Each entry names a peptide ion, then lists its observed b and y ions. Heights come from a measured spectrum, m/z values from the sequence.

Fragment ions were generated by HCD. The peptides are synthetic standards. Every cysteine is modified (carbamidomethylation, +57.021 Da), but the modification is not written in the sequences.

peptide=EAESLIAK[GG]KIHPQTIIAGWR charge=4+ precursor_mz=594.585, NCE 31
mz[175.119]=130 [y1]
mz[201.087]=90 [b2]
mz[245.132]=20 [y4^2+]
mz[301.674]=70 [y5^2+]
mz[361.198]=50 [y2]
mz[362.205]=30 [b9^3+]
mz[418.220]=390 [y3]
mz[489.257]=1000 [y4]
mz[521.296]=310 [y9^2+]
mz[554.658]=70 [y13^3+]
mz[578.337]=270 [y14^3+]
mz[589.825]=70 [y10^2+]
mz[602.341]=730 [y5]
mz[616.032]=450 [y15^3+]
mz[646.367]=60 [y11^2+]
mz[653.727]=220 [y16^3+]
mz[667.875]=30 [b11^2+]
mz[682.737]=680 [y17^3+]
mz[710.415]=90 [y12^2+]
mz[715.425]=120 [y6]
mz[716.401]=50 [b12^2+]
mz[725.751]=430 [y18^3+]
mz[749.430]=190 [y19^3+]
mz[816.473]=150 [y7]
mz[831.484]=180 [y13^2+]
mz[867.002]=290 [y14^2+]
mz[923.544]=90 [y15^2+]
mz[1041.584]=80 [y9]

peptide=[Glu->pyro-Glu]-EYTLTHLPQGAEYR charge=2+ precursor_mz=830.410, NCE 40
mz[175.119]=510 [y1]
mz[275.103]=50 [b2]
mz[338.182]=200 [y2]
mz[376.150]=260 [b3]
mz[489.234]=30 [b4]
mz[590.282]=160 [b5]
mz[595.283]=110 [y5]
mz[723.342]=40 [y6]
mz[727.341]=110 [b6]
mz[820.395]=1000 [y7]
mz[840.425]=40 [b7]
mz[933.479]=260 [y8]
mz[1070.538]=150 [y9]
mz[1171.585]=80 [y10]